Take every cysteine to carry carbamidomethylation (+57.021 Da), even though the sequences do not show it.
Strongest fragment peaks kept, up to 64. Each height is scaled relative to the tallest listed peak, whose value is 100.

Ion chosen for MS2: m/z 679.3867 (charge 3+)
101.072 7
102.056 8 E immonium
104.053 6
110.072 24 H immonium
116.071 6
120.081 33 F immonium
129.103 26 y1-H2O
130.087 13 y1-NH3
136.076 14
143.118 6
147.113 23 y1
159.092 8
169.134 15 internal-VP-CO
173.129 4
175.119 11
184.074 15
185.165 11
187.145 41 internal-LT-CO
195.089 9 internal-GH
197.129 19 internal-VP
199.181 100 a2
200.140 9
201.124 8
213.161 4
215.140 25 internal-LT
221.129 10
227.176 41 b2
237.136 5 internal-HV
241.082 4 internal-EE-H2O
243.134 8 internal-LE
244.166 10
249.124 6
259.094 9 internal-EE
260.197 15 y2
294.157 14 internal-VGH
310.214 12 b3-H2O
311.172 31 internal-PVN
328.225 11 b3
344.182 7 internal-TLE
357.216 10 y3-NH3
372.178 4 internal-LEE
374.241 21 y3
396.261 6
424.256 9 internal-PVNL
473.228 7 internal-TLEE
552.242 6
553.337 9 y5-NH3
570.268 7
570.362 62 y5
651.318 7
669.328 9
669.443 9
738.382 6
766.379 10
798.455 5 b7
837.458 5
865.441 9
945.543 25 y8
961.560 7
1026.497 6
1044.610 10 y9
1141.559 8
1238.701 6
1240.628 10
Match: LLTLEEVGHVFEVPVNLK 0.99
Mods: none
Error: +1.4 ppm
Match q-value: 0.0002
Source protein: Recombination hotspot-binding protein (tsn, Q1K6Z0)
Stretches of unproven order: L4-V7, G8-H9, F11-V13, P14-V15

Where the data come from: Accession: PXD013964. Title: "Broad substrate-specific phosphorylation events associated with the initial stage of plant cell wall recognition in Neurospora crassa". Species of origin: Neurospora crassa. Conditions of this sample: strain: FGSC 2489; genotype: wild type; medium: Vogel's salts, pre-grown on 2% sucrose; treatment: cellobiose; dose: 0.5%; time: 2 minute. The protease used was trypsin. Acquisition was done on Q Exactive.